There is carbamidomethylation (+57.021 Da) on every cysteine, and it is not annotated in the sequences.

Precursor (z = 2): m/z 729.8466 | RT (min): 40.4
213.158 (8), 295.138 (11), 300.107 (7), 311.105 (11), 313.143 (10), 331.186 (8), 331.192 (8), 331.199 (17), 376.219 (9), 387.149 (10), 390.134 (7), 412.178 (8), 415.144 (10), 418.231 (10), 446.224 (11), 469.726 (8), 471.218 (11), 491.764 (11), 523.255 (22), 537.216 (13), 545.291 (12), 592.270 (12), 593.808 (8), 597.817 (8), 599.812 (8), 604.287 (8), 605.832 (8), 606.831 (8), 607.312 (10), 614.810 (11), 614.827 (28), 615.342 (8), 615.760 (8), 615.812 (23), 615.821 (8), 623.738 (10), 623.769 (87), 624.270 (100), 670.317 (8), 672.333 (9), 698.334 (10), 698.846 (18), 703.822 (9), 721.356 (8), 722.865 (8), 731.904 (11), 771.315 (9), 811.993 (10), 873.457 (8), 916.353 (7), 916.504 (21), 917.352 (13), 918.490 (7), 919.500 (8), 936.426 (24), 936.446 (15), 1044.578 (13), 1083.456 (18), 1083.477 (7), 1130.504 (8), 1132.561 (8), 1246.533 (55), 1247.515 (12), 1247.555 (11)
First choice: IVYM[Oxidation]FDEVDPSK
ID confidence: confident, 99%
Calculated mass: 1457.6748 Da | Precursor mass error: +2.6 ppm | Bond coverage: 7 of 11 | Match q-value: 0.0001 | Taxon: Candidatus Lokiarchaeum | Measured neutral mass: 1457.679 Da | Order taken from the database: I1-V2, D6-E7, P10-K12
Fragment ions: 213.158 b2 | 331.199 y3 | 376.219 b3 | 446.224 y4 | 523.255 b4 | 545.291 y5 | 623.769 y10++ | 624.270 y10++ 13C | 670.317 b5 | 721.356 b6-CH4SO | 936.426 y8 | 1083.456 y9 | 1246.533 y10

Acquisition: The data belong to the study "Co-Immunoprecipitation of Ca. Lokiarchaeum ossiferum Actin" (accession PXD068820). The analysed material came from Candidatus Lokiarchaeum ossiferum. Enzyme used for proteolysis: trypsin. Mass spectrometer: timsTOF HT.